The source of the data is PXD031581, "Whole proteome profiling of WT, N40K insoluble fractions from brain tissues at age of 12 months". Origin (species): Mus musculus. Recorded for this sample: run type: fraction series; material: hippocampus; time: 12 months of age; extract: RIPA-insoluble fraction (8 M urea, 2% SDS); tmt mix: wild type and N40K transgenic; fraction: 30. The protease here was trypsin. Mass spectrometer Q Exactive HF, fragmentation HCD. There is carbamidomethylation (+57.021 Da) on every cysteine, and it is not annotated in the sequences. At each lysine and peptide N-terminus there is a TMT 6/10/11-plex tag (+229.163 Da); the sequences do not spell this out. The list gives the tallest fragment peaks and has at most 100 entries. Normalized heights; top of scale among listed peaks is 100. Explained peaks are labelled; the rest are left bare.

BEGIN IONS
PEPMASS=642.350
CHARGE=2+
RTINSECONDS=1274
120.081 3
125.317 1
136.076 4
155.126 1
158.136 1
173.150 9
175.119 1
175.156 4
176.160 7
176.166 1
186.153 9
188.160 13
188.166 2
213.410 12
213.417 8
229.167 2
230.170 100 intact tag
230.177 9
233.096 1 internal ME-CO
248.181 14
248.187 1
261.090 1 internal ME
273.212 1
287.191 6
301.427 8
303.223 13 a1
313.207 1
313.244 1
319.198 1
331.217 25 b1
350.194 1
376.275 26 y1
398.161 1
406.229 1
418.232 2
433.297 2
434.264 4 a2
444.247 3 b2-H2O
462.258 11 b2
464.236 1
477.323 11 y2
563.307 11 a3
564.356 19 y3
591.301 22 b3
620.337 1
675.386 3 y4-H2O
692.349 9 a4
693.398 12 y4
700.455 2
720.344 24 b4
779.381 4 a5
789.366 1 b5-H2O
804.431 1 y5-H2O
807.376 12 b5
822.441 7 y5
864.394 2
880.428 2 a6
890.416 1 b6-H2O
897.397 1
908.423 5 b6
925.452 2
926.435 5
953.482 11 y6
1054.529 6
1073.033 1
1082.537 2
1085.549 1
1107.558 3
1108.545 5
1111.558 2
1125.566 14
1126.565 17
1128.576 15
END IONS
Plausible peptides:
- TMEESTK | 99%
Mods: only the fixed ones
Chemical formula: C48[13C]8H96N10[15N]2O19S
Theoretical neutral mass: 1282.6844 Da
Backbone bonds with an ion: 6 of 6
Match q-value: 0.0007
From protein: La-related protein 7 (Larp7, Q05CL8)
Location: 8-14
Protein's organism: Mus musculus
Residues whose order the peaks leave open: none